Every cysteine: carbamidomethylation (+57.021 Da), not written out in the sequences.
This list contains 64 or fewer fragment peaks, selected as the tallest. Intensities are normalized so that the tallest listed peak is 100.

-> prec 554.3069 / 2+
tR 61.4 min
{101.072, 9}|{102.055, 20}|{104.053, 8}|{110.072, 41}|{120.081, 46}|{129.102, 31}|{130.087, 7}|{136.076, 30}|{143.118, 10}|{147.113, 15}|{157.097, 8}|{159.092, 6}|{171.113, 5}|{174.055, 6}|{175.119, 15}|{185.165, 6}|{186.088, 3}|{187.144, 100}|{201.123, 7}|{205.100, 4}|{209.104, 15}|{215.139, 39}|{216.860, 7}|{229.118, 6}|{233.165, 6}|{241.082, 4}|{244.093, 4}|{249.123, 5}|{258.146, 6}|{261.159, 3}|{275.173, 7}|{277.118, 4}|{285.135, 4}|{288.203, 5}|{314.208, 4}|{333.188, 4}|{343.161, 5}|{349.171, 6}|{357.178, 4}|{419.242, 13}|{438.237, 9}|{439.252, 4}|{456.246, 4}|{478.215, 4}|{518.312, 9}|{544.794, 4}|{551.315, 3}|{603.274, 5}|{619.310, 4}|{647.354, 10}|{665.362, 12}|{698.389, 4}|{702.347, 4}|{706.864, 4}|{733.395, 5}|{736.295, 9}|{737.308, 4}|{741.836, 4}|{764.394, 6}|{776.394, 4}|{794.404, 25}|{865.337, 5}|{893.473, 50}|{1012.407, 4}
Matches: {"TLVENLYQK": 0.99}
Molecular formula: C50H82N12O16 | Theoretical neutral mass: 1106.5972 Da | Error: +1.9 ppm | Explained intensity: 56% | Taxon: Mus musculus | Precursor neutral mass: 1106.599 Da
What each peak is:
{101.072, 9} Q immonium|{102.055, 20} E immonium|{104.053, 8} unknown|{110.072, 41} unknown|{120.081, 46} unknown|{129.102, 31} y1-H2O|{130.087, 7} y1-NH3|{136.076, 30} Y immonium|{143.118, 10} unknown|{147.113, 15} y1|{157.097, 8} unknown|{159.092, 6} unknown|{171.113, 5} unknown|{174.055, 6} unknown|{175.119, 15} unknown|{185.165, 6} unknown|{186.088, 3} unknown|{187.144, 100} a2|{201.123, 7} int(VE-CO)|{205.100, 4} unknown|{209.104, 15} unknown|{215.139, 39} b2|{216.860, 7} unknown|{229.118, 6} int(VE)|{233.165, 6} unknown|{241.082, 4} unknown|{244.093, 4} int(EN)|{249.123, 5} unknown|{258.146, 6} y2-NH3|{261.159, 3} unknown|{275.173, 7} y2|{277.118, 4} unknown|{285.135, 4} unknown|{288.203, 5} unknown|{314.208, 4} b3|{333.188, 4} y5++|{343.161, 5} int(VEN)|{349.171, 6} unknown|{357.178, 4} int(ENL)|{419.242, 13} unknown|{438.237, 9} y3|{439.252, 4} unknown|{456.246, 4} int(LVEN)|{478.215, 4} unknown|{518.312, 9} unknown|{544.794, 4} unknown|{551.315, 3} y4|{603.274, 5} unknown|{619.310, 4} unknown|{647.354, 10} unknown|{665.362, 12} y5|{698.389, 4} unknown|{702.347, 4} unknown|{706.864, 4} unknown|{733.395, 5} unknown|{736.295, 9} unknown|{737.308, 4} unknown|{741.836, 4} unknown|{764.394, 6} unknown|{776.394, 4} y6-H2O|{794.404, 25} y6|{865.337, 5} unknown|{893.473, 50} y7|{1012.407, 4} unknown

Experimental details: Origin (species): Mus musculus. Experimental condition: genotype: wild type; health: healthy. Digest: trypsin. Acquisition details: instrument Q Exactive HF-X, fragmentation HCD.